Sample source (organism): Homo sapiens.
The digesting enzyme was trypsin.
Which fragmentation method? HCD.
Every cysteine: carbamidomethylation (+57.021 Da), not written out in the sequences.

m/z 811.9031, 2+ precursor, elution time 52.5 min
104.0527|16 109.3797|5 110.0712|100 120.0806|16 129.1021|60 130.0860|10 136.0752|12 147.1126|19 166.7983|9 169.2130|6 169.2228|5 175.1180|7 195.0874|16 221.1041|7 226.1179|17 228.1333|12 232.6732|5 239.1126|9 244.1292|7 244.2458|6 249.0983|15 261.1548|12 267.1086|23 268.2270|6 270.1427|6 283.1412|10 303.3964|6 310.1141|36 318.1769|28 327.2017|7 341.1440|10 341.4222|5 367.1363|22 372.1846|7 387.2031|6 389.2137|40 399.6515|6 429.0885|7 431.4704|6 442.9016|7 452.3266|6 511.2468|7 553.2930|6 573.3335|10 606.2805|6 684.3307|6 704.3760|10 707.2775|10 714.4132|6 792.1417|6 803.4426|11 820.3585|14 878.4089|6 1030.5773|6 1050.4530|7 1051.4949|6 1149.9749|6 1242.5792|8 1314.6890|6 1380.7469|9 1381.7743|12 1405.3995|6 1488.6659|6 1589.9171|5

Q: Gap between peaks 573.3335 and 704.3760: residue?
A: The spacing of 131.0425 matches methionine (M), whose residue mass is 131.0405.

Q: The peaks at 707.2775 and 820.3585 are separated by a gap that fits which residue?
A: The interval measures 113.0810 and matches leucine or isoleucine (L/I), residue mass 113.0841.

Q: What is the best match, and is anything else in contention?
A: [Carbamyl]-EHGPENIVMAIAGNK
Chance of being right: 0.99

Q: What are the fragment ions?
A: 110.0712 = immonium H | 129.1021 = y1-H2O | 389.2137 = y4 | 310.1141 = b2 | 318.1769 = y3 | 367.1363 = b3 | 147.1126 = y1 | 195.0874 = int(HG) | 104.0527 = immonium M | 820.3585 = b7 | 228.1333 = int(NI) | 261.1548 = y2 | 803.4426 = y8 | 341.1440 = int(PEN) | 707.2775 = b6 | 704.3760 = y7 | 573.3335 = y6 | 130.0860 = y1-NH3 | 327.2017 = int(NIV) | 244.1292 = y2-NH3 | 372.1846 = y4-NH3 | 553.2930 = int(PENIV) | 387.2031 = int(MAIA) | 1030.5773 = y10

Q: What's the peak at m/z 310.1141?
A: The peak at m/z 310.1141 belongs to b2, i.e. the first 2 residues (EH), charge 1+.

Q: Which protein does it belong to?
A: Ras-related protein Rab-31 (RAB31, Q13636), residues 106 to 120.

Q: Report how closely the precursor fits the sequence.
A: We calculate m/z 811.9014, so the error is +2.1 ppm.

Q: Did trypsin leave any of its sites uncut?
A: Missed sites: 0.